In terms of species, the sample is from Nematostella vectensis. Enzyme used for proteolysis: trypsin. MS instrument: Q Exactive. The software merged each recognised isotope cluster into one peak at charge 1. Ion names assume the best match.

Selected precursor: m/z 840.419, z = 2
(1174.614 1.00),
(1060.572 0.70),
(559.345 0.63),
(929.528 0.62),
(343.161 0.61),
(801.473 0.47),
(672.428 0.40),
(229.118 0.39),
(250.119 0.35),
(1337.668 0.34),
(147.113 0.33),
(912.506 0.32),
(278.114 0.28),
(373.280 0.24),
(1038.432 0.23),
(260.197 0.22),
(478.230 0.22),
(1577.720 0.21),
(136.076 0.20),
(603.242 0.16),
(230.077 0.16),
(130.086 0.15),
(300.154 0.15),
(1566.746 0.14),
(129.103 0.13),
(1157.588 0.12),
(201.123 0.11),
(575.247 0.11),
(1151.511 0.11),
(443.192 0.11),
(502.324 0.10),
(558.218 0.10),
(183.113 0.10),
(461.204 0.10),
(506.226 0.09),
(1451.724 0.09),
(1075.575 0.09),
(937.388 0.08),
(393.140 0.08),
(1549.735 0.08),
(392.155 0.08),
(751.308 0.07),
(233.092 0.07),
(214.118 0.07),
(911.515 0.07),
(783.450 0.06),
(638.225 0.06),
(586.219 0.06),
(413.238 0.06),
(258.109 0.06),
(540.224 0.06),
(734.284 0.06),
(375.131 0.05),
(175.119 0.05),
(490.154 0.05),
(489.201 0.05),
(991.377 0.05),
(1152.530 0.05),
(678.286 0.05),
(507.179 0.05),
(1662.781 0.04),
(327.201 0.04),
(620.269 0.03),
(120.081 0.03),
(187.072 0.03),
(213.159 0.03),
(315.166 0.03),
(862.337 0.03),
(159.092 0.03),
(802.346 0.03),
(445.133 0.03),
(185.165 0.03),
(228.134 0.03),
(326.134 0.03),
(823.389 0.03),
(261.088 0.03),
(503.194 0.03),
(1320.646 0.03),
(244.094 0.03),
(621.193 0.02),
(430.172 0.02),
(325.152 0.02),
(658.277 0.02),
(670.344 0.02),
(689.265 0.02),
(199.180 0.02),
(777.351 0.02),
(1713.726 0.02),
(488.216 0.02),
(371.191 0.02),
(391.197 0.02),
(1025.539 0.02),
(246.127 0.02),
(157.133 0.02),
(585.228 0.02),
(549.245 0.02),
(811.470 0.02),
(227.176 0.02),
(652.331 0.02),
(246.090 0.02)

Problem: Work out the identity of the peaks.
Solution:
147.11: y1
260.20: y2
373.28: y3
502.32: y4
559.35: y5
672.43: y6
801.47: y7
929.53: y8
1060.57: y9
1174.61: y10
1337.67: y11
1451.72: y12
1566.75: y13
229.12: b2
343.16: b3
506.23: b4
620.27: b5
751.31: b6
129.10: y1-H2O
130.09: y1-NH3
911.52: y8-H2O
912.51: y8-NH3
1157.59: y10-NH3
1320.65: y11-NH3
325.15: b3-H2O
326.13: b3-NH3
488.22: b4-H2O
489.20: b4-NH3
603.24: b5-NH3
734.28: b6-NH3
862.34: b7-NH3
991.38: b8-NH3
201.12: a2
315.17: a3
478.23: a4
187.07: GE internal
199.18: LI-CO internal
227.18: LI internal
230.08: DN internal
246.09: NM internal
250.12: NY-CO internal
258.11: QE internal
278.11: NY internal
300.15: ELG internal
371.19: QEL internal
392.16: NYN internal
393.14: DNY internal
413.24: LGEL internal
503.19: NMQE internal
136.08: imm(Y)

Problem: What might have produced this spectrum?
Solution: {"IDNYNMQELGELIK": "secure, 99%"}

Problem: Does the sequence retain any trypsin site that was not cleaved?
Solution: No.

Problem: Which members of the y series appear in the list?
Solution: y1, y2, y3, y4, y5, y6, y7, y8, y9, y10, y11, y12 and y13.

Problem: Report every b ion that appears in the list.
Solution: b2, b3, b4, b5 and b6.